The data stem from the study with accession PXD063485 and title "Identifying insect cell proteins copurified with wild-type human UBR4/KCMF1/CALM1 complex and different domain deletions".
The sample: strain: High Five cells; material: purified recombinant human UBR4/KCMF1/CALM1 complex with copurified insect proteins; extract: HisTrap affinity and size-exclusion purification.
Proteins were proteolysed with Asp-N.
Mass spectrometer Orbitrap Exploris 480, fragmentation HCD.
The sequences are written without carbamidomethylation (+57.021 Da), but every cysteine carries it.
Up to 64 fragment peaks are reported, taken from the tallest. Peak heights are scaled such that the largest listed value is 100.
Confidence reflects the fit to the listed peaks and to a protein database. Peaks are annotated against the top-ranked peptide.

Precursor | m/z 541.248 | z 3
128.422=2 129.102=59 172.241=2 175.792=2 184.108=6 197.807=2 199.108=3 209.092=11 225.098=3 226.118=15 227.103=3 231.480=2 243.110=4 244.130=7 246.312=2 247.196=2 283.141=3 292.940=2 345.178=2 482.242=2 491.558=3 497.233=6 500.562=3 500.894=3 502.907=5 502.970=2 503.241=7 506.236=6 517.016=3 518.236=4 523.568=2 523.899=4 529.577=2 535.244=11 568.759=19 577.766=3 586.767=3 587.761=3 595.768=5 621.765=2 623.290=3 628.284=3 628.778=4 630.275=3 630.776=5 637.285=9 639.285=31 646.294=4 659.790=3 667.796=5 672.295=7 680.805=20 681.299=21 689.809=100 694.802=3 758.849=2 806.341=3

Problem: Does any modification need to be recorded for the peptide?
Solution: No reportable modification.

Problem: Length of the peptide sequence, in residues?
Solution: 13 residues long.

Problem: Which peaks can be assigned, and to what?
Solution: 225.098 -> y2-H2O, 226.118 -> b2-H2O, 227.103 -> b2-NH3, 243.110 -> y2, 244.130 -> b2, 345.178 -> b3, 502.907 -> y12^3, 503.241 -> y12^3 13C, 535.244 -> p-H2O^3, 586.767 -> y9-H2O^2, 595.768 -> y9^2, 630.275 -> y10-H2O^2, 630.776 -> y10-NH3^2, 639.285 -> y10^2, 680.805 -> y11-H2O^2, 681.299 -> y11-NH3^2, 689.809 -> y11^2, 758.849 -> b12^2, 806.341 -> y6

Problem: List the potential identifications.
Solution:
#1 DKTSNNRYERDHS [very strong]